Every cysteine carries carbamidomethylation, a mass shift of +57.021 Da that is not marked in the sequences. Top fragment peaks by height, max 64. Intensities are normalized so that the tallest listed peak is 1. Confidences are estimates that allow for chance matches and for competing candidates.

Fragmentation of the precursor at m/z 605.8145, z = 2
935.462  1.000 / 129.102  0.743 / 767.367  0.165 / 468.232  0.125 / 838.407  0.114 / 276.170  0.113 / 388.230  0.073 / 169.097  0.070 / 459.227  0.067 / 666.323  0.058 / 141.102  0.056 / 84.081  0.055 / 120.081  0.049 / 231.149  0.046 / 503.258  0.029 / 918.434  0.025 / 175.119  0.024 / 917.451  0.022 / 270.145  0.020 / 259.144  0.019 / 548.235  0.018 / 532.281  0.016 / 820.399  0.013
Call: FKPATYDVNR [very strong, 99%]
Modified residues: none
Chemical formula: C55H83N15O16
Error: +0.2 ppm
Explained intensity: 73%
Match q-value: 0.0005
Source protein: ATP synthase subunit d, mitochondrial (SMACR_01321, A0A8S8ZZT6)
Location: 78-87
Specificity: one end was not made by the enzyme
Fragment ions: 935.462 (y8), 767.367 (y6), 468.232 (y8^2), 838.407 (y7), 276.170 (b2), 388.230 (y3), 169.097 (internal-PA), 459.227 (y8-H2O^2), 666.323 (y5), 141.102 (internal-PA-CO), 84.081 (imm K-NH3), 120.081 (imm F), 503.258 (y4), 918.434 (y8-NH3), 175.119 (y1), 917.451 (y8-H2O), 270.145 (internal-PAT), 259.144 (b2-NH3), 548.235 (internal-PATYD), 532.281 (y9^2), 820.399 (y7-H2O)

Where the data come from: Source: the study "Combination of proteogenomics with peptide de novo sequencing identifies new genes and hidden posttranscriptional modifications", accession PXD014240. organism=Sordaria macrospora. The sample: strain: R19027 (wild type); genotype: wild type; genome: PRJNA391581; material: mycelium; time: 7 days; medium: BMM liquid medium; method: trypsin digestion, pH 8. The proteins had been digested by trypsin.